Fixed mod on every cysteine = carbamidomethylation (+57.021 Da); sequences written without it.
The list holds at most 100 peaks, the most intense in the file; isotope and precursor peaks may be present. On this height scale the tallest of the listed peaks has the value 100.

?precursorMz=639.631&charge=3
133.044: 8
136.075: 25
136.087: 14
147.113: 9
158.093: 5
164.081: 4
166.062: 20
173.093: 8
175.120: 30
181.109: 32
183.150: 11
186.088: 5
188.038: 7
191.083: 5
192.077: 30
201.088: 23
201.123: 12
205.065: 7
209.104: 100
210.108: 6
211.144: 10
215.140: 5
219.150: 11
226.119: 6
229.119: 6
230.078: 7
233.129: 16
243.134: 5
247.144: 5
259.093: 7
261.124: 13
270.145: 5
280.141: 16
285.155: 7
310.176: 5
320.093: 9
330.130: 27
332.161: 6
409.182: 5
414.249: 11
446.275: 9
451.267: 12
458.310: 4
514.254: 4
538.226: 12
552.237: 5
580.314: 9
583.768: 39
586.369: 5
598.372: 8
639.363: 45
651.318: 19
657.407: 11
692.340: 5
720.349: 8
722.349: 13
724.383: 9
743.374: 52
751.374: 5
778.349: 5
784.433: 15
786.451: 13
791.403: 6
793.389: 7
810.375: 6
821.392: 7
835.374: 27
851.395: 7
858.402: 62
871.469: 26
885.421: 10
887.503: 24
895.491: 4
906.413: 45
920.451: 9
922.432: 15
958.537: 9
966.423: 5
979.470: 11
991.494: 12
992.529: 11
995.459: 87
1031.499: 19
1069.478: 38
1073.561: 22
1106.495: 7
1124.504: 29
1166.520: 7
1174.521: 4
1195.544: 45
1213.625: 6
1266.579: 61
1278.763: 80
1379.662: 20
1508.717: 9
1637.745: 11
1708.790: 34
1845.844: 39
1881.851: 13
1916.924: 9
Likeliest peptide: AHAEEIAAEHDYELYR
Certainty: 0.99
Chemical formula: C84H121N23O29; Theoretical neutral mass: 1915.8701 Da; Share of listed intensity explained: 50%; Bonds covered: 14 of 15; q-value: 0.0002; Source protein: DUF2188 domain-containing protein (SRIMR7_11240, A0ABY3YXE0); Protein positions: 49-64; Protein's organism: Streptomyces rimosus; Observed mass: 1915.871 Da; Order taken from the database: L14-Y15
Ion assignments: [(209.104, "b2"), (995.459, "y7"), (858.402, "y6"), (1266.579, "y10"), (743.374, "y5"), (1195.544, "y9"), (1845.844, "y15"), (1708.790, "y14"), (181.109, "a2"), (175.120, "y1"), (1124.504, "y8"), (330.130, "int AEE"), (136.075, "imm Y"), (201.088, "int AE"), (1379.662, "y11"), (651.318, "b6"), (280.141, "b3"), (922.432, "b9"), (722.349, "b7"), (451.267, "y3"), (538.226, "b5"), (1637.745, "y13"), (1508.717, "y12"), (580.314, "y4"), (173.093, "int AE-CO"), (793.389, "b8"), (259.093, "int EE"), (1106.495, "y8-H2O"), (810.375, "y13-H2O^2"), (210.108, "b2 isotope"), (215.140, "int EI-CO"), (409.182, "b4"), (158.093, "y1-NH3"), (243.134, "int EI"), (1174.521, "b11")]

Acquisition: This one is from Streptomyces rimosus subsp. rimosus. The sample: material: cells. Proteins were subjected to digestion with trypsin. The mass spectrometer used for acquisition was Q Exactive HF. These are deconvoluted peaks, so an ion of higher charge, the precursor included, can appear at its 1+ m/z.